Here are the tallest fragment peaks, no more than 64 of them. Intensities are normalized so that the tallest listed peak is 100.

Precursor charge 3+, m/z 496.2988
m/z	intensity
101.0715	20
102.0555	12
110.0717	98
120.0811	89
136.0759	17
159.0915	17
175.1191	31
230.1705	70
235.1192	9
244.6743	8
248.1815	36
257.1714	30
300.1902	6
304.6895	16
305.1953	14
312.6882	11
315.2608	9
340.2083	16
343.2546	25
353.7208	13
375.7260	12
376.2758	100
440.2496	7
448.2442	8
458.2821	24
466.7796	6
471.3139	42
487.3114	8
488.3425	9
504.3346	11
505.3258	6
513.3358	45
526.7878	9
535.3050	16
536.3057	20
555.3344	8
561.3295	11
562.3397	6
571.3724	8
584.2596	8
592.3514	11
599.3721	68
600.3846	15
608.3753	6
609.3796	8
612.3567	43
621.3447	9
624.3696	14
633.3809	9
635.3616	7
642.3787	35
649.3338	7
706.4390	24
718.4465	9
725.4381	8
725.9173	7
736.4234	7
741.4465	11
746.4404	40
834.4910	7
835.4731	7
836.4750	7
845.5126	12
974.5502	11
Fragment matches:
mz,ion
376.2758,y1
513.3358,y2
257.1714,y2++
642.3787,y3
741.4465,y4
343.2546,b1
471.3139,b2
599.3721,b3
746.4404,b4
845.5126,b5
974.5502,b6
624.3696,y3-H2O
312.6882,y3-H2O++
315.2608,a1
571.3724,a3
718.4465,a4
101.0715,immonium Q
102.0555,immonium E
110.0717,immonium H
120.0811,immonium F
230.1705,tag ion
Top candidate: (+229.16)-LQQFVEHK(+229.16), 0.99
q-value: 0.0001
Neutral mass: 1485.875 Da

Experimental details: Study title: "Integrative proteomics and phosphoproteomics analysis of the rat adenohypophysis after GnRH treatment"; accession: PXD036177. Organism: Rattus norvegicus. Experimental condition: material: adenohypophysis; multiplexed conditions: negative control and GnRH (gonadorelin) treated. Proteolytic enzyme: trypsin. Note that the data were acquired on Q Exactive HF with HCD fragmentation.